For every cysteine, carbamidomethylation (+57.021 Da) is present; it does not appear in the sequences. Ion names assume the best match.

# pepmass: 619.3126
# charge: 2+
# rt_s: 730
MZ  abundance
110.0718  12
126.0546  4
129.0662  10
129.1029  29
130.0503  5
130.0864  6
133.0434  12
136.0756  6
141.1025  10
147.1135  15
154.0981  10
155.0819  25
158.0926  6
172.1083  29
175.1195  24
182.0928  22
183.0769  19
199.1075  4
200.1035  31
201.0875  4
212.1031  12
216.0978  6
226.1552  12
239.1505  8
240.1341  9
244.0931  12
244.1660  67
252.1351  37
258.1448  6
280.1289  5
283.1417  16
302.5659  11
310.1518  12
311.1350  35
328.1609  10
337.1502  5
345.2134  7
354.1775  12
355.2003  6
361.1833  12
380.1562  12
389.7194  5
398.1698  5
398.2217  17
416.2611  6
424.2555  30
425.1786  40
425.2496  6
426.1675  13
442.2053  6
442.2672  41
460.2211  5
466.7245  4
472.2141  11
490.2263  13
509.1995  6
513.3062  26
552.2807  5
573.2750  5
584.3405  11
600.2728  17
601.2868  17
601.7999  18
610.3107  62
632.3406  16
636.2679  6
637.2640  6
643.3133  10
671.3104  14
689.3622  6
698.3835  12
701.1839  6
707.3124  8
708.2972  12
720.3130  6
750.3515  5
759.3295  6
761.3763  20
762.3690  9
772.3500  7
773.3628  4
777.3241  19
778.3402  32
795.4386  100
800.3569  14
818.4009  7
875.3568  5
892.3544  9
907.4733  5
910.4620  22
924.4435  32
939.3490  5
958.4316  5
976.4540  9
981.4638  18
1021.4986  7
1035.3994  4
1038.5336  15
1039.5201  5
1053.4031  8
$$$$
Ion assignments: 129.1029 = y1-H2O | 130.0864 = y1-NH3 | 147.1135 = y1 | 172.1083 = a2 | 182.0928 = b2-H2O | 183.0769 = b2-NH3 | 199.1075 = int(PT) | 200.1035 = b2 | 212.1031 = int(PN) | 216.0978 = int(QD-CO) | 226.1552 = y2-H2O | 240.1341 = int(AAP) | 244.0931 = int(QD) | 244.1660 = y2 | 283.1417 = int(PNA) | 310.1518 = b3-H2O | 311.1350 = b3-NH3 | 328.1609 = b3 | 345.2134 = y3 | 354.1775 = int(PNAA) | 398.1698 = int(DPNA) | 398.2217 = y8++ | 424.2555 = y4-H2O | 425.1786 = b4-H2O | 426.1675 = b4-NH3 | 442.2672 = y4 | 513.3062 = y5 | 552.2807 = int(PNAAPT) | 584.3405 = y6 | 610.3107 = precursor-H2O++ | 637.2640 = b6-NH3 | 698.3835 = y7 | 707.3124 = b7-H2O | 708.2972 = b7-NH3 | 795.4386 = y8 | 910.4620 = y9 | 976.4540 = b10-H2O | 1021.4986 = y10-NH3
Assignment: QAQDPNAAPTPK 99%
PTMs: none | Chemical formula: C52H84N16O19 | Calculated mass: 1236.6099 Da | Precursor error: +0.6 ppm | Intensity explained: 55% | Cleavages seen: 10 of 11 | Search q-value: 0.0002 | From protein: Moesin/ezrin/radixin homolog 1 (GEV33_008956, A0A8J6LA58) | Position in protein: 2341-2352 | Observed mass: 1236.611 Da | Order not fixed by the main ion series: Q1-A2
Probable second peptide in the scan: GREEQAECDGTEEGER, charge 3, m/z 617.92; its peaks: 175.1195 = y1 | 361.1833 = y3 | 472.2141 = b4 | 490.2263 = y4 | 600.2728 = b5 | 671.3104 = b6 | 720.3130 = y6 | 800.3569 = b7

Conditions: Species sampled: Tenebrio molitor. Gonad proteins digested to peptides; EASY-nLC 1200 with C18 trap and 15 cm analytical column, 120-min gradient, Q Exactive HF, data-dependent acquisition. Experimental condition: material: ovary; time: 1 days post-eclosion. Protease used: trypsin. The peptide ions were fragmented by HCD; the mass spectrometer was Q Exactive HF.